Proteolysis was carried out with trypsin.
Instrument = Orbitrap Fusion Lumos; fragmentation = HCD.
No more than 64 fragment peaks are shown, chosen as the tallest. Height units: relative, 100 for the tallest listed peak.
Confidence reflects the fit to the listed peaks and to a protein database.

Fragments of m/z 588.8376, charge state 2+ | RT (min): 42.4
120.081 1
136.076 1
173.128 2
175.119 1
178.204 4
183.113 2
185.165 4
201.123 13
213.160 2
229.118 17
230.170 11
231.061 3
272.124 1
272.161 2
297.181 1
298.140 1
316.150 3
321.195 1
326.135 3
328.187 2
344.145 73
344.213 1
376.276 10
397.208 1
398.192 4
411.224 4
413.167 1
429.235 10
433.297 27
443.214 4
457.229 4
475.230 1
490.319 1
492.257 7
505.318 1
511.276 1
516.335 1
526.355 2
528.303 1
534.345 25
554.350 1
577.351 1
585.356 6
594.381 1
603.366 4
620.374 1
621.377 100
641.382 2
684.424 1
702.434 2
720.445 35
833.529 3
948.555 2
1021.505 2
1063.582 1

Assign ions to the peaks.
376.276 → y1+
433.297 → y2+
534.345 → y3+
621.377 → y4+
720.445 → y5+
833.529 → y6+
948.555 → y7+
1063.582 → y8+
229.118 → b2+
344.145 → b3+
457.229 → b4+
516.335 → y3-H2O+
603.366 → y4-H2O+
702.434 → y5-H2O+
326.135 → b3-H2O+
201.123 → a2+
316.150 → a3+
429.235 → a4+
185.165 → int(LV-CO)
213.160 → int(LV)
231.061 → int(DD)
328.187 → int(DLV)
443.214 → int(DDLV)
230.170 → cleaved tag

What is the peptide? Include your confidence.
LDDLVSTGK(tmt)
Chance of being right: 99%